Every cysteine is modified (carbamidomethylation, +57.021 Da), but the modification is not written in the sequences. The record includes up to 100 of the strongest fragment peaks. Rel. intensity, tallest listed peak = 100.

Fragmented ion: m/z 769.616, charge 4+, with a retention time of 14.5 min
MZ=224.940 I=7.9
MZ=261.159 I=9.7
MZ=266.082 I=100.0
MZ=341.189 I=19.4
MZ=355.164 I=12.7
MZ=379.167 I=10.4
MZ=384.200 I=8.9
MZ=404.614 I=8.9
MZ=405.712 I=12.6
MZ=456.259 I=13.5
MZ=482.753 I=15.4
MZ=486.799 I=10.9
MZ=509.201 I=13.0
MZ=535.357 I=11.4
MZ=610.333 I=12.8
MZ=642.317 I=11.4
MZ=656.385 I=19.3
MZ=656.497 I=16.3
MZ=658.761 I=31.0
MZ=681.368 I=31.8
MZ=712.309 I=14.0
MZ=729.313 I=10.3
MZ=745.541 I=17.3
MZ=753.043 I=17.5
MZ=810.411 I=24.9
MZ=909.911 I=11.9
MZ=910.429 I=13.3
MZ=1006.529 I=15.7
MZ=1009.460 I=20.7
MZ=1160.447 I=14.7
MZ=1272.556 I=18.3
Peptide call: RVAEPGAEATSSTGEESGSEHPPAVPM[Oxidation]HNK, tentative, 55%
Precursor neutral mass: 3074.435 Da
Annotation:
y2	261.16
b7²⁺	341.19
internal AEPG	355.16
b8²⁺	405.71
b4	456.26
b10-H2O²⁺	482.75
b6	610.33
b7	681.37
b8	810.41
y17²⁺	909.91
y9	1006.53

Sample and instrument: Cleavage enzyme: trypsin. The data come from Q Exactive.